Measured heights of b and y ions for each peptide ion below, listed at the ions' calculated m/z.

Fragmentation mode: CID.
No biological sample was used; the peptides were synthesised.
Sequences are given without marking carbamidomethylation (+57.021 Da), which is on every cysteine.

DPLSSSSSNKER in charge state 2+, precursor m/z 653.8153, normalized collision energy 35
326.171	20	b3+
413.203	20	b4+
491.233	60	y9++
547.775	70	y10++
587.267	70	b6+
596.302	999	y11++
633.331	20	y5+
720.363	30	y6+
807.396	60	y7+
894.428	60	y8+
981.460	90	y9+
1132.512	10	b11+

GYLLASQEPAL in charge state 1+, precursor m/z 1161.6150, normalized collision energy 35
429.234	10	y4+
518.297	30	b5+
557.293	20	y5+
605.329	30	b6+
644.325	70	y6+
715.362	90	y7+
733.388	60	b7+
828.446	50	y8+
862.430	999	b8+
941.530	60	y9+
959.483	40	b9+
1030.520	220	b10+

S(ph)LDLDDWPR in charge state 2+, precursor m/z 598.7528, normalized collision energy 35
175.119	80	y1+
272.172	999	y2+
281.090	170	b2+
396.117	270	b3+
458.251	340	y3+
458.712	140	y7++
509.201	120	b4+
515.254	50	y8++
573.278	619	y4+
624.228	250	b5+
688.305	609	y5+
739.255	260	b6+
801.389	450	y6+
916.416	380	y7+
925.334	350	b7+

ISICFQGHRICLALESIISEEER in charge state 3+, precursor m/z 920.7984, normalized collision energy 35
304.162	108	y2+
433.204	108	y3+
438.227	27	y7++
474.238	54	b4+
481.743	54	y8++
546.264	54	y9++
550.277	162	b9++
562.247	108	y4+
602.806	54	y10++
606.819	108	b10++
621.307	54	b5+
638.325	27	y11++
649.279	486	y5+
686.834	189	b11++
694.867	81	y12++
743.376	324	b12++
749.365	108	b6+
762.363	810	y6+
774.882	216	y13++
778.895	918	b13++
806.387	162	b7+
831.424	189	y14++
835.437	756	b14++
875.447	513	y7+
899.958	999	b15++
909.475	351	y15++
943.445	567	b8+
962.479	729	y8+
978.004	270	y16++
1000.016	297	b17++
1006.515	594	y17++
1056.558	540	b18++
1070.544	405	y18++
1091.521	621	y9+
1099.547	270	b9+
1100.074	432	b19++
1144.079	648	y19++
1164.596	189	b20++
1204.606	378	y10+
1212.631	81	b10+
1224.094	270	y20++
1229.117	162	b21++
1275.643	297	y11+
1280.636	297	y21++
1293.638	216	b22++
1324.152	81	y22++
1372.661	27	b11+
1388.727	81	y12+
1548.757	81	y13+
1556.782	54	b13+
1661.841	27	y14+

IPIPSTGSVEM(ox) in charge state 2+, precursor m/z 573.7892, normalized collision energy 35
166.053	120	y1+
211.144	50	b2+
295.096	280	y2+
324.228	230	b3+
394.164	90	y3+
421.281	30	b4+
508.313	190	b5+
538.218	80	y5+
609.361	60	b6+
639.265	140	y6+
666.382	50	b7+
726.297	20	y7+
753.414	120	b8+
823.350	440	y8+
852.483	679	b9+
981.525	999	b10+

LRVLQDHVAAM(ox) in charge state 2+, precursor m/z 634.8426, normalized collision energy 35
237.090	140	y2+
270.192	78	b2+
308.127	125	y3+
369.261	31	b3+
407.196	78	y4+
431.748	406	b7++
450.716	16	y8++
481.283	546	b8++
482.345	47	b4+
500.250	47	y9++
516.801	656	b9++
544.255	187	y5+
552.320	999	b10++
578.301	109	y10++
610.404	234	b5+
659.282	62	y6+
725.430	172	b6+
787.340	62	y7+
862.489	250	b7+
900.424	16	y8+
961.558	437	b8+
999.493	16	y9+
1032.595	234	b9+
1103.632	47	b10+

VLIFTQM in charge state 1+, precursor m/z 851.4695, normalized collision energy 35
278.117	40	y2+
326.244	80	b3+
379.165	120	y3+
473.312	140	b4+
526.233	360	y4+
574.360	260	b5+
639.317	360	y5+
702.419	999	b6+
752.401	30	y6+

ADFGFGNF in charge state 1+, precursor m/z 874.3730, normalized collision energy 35
334.140	20	b3+
337.151	30	y3+
391.161	80	b4+
484.219	170	y4+
538.230	669	b5+
541.241	230	y5+
595.251	280	b6+
688.309	779	y6+
709.294	999	b7+
803.336	40	y7+

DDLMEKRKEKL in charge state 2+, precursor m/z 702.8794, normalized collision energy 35
260.197	37	y2+
344.145	37	b3+
389.239	12	y3+
401.269	24	y6++
444.716	12	b7++
465.790	49	y7++
475.186	12	b4+
508.763	37	b8++
517.334	49	y4+
531.310	85	y8++
573.285	97	b9++
587.852	719	y9++
604.228	73	b5+
637.332	999	b10++
645.366	804	y10++
673.436	85	y5+
801.531	110	y6+
888.424	49	b7+
930.573	73	y7+
1016.519	61	b8+
1061.614	37	y8+
1145.562	97	b9+

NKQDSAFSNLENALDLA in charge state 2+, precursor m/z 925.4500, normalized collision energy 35
371.204	10	b3+
431.250	20	y4+
486.231	30	b4+
502.287	20	y5+
553.267	20	b10++
573.263	30	b5+
616.330	40	y6+
644.300	150	b6+
674.810	30	b12++
710.329	100	b13++
745.373	559	y7+
766.871	160	b14++
791.368	190	b7+
824.384	999	b15++
858.457	240	y8+
868.429	80	y16++
878.400	90	b8+
880.926	759	b16++
972.500	30	y9+
992.443	80	b9+
1059.532	110	y10+
1105.527	130	b10+
1206.600	110	y11+
1234.570	160	b11+
1277.637	30	y12+
1348.613	100	b12+
1364.669	10	y13+
1419.650	110	b13+
1479.696	20	y14+
1532.734	90	b14+
1607.755	30	y15+